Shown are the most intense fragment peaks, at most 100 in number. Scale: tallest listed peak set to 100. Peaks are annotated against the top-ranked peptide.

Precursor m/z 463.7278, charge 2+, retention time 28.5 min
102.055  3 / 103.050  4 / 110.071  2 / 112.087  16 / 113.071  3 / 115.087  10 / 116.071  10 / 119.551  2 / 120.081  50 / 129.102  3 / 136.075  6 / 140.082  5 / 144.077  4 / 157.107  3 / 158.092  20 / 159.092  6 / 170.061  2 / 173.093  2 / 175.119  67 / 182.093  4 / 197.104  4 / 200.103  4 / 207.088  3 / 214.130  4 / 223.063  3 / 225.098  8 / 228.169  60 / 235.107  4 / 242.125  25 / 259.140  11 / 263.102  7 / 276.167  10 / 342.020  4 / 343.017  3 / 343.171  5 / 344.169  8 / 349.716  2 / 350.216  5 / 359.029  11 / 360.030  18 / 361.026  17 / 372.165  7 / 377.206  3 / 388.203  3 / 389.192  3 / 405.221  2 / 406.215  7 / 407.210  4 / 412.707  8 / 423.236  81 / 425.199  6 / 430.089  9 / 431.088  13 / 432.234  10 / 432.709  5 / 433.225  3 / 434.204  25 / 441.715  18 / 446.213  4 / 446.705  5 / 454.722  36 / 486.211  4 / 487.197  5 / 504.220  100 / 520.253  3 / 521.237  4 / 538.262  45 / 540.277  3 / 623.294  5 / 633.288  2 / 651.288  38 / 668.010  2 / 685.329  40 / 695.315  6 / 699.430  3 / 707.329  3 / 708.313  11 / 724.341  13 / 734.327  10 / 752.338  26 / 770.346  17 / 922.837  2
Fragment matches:
y1: 175.119
y2: 276.167
y3: 423.236
y4: 538.262
y5: 685.329
y5^2: 343.171
b2: 242.125
b3: 389.192
b4: 504.220
b5: 651.288
b6: 752.338
y1-18: 157.107
y1-17: 158.092
y2-17: 259.140
y3-18: 405.221
y4-18: 520.253
y4-17: 521.237
y6-17^2: 412.707
b2-17: 225.098
b3-17: 372.165
b4-18: 486.211
b4-17: 487.197
b6-18: 734.327
a2: 214.130
a5: 623.294
a6: 724.341
precursor-18^2: 454.722
int FD-28: 235.107
int FD: 263.102
imm(R-17): 112.087
imm(F): 120.081
Top candidate: (+27.99)-GRFDFTR
Chance of being right: 90%
Mods: formylation on the N-terminus
Formula: C41H59N13O12
Cleavages seen: 5 of 6
Source protein: Kazal-like domain-containing protein (LOC102149479, A0A9L0S0X5)
Residues: 75-81
Order not shown by the fragments: G1-R2

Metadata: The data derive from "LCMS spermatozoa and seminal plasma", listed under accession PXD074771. The sample material stems from Equus caballus. Sample conditions: material: spermatozoa (semen pellet). Digestion enzyme: trypsin. Spectra were acquired by HCD fragmentation; the instrument was Q Exactive HF.